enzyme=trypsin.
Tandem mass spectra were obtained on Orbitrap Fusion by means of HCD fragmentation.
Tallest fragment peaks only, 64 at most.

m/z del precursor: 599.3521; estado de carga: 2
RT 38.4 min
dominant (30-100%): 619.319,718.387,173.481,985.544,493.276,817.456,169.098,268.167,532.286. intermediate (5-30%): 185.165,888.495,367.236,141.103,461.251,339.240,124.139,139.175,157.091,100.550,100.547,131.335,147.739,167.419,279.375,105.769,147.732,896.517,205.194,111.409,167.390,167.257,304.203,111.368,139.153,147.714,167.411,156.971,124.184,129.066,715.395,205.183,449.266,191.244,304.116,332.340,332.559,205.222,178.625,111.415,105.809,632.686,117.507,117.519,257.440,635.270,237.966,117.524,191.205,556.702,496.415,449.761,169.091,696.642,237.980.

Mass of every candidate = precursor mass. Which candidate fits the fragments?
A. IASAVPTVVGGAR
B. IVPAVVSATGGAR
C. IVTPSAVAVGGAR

The peptide is IVPAVVSATGGAR (B). The b and y ion matches total 0 for A, 8 for B and 2 for C.

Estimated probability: 99%
Fragment ions:
461.251  y5
532.286  y6
619.319  y7
718.387  y8
817.456  y9
888.495  y10
985.544  y11
493.276  y11²⁺
185.165  a2
129.066  int(GA)
141.103  int(PA-CO)
169.098  int(PA)
268.167  int(VPA)
367.236  int(VPAV)